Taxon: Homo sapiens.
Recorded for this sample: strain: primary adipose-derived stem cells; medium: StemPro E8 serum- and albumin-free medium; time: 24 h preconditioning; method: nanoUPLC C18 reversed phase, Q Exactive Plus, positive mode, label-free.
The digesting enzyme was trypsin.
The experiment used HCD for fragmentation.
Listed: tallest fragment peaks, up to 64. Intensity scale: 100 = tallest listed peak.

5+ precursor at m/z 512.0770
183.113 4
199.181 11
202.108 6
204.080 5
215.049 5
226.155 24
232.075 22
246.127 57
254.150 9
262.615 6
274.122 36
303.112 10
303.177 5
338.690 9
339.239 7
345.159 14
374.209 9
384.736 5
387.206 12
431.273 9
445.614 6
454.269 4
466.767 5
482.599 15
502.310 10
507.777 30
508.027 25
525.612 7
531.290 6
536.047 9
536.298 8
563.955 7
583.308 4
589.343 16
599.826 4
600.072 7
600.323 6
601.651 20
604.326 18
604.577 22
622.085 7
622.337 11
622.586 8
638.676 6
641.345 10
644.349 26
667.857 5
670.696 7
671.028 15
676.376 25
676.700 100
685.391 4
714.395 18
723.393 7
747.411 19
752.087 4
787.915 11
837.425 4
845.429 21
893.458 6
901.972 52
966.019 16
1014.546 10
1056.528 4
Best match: AAC[Carbamidomethyl]LLPKLDELRDEGKASSAKQR
Posterior probability: 98%
Molecular formula: C107H186N34O36S; Calculated monoisotopic mass: 2555.3490 Da; Precursor error: -0.1 ppm; Share of listed intensity explained: 72%; Cleavages seen: 16 of 22; From protein: Albumin (ALB, P02768); Protein positions: 199-221
Assignments: 303.177 = y2+ | 431.273 = y3+ | 502.310 = y4+ | 589.343 = y5+ | 676.376 = y6+ | 338.690 = y6++ | 747.411 = y7+ | 374.209 = y7++ | 466.767 = y9++ | 531.290 = y10++ | 723.393 = y13++ | 482.599 = y13+++ | 787.915 = y14++ | 525.612 = y14+++ | 845.429 = y15++ | 563.955 = y15+++ | 901.972 = y16++ | 601.651 = y16+++ | 966.019 = y17++ | 644.349 = y17+++ | 1014.546 = y18++ | 676.700 = y18+++ | 714.395 = y19+++ | 752.087 = y20+++ | 303.112 = b3+ | 893.458 = y16-NH3++ | 604.326 = b11-NH3++ | 204.080 = internal-AC[Carbamidomethyl]-CO | 226.155 = internal-PK | 232.075 = internal-AC[Carbamidomethyl] | 246.127 = internal-C[Carbamidomethyl]L-CO | 274.122 = internal-C[Carbamidomethyl]L | 339.239 = internal-LPK | 345.159 = internal-AC[Carbamidomethyl]L | 387.206 = internal-C[Carbamidomethyl]LL | 454.269 = internal-PKLD | 583.308 = internal-PKLDE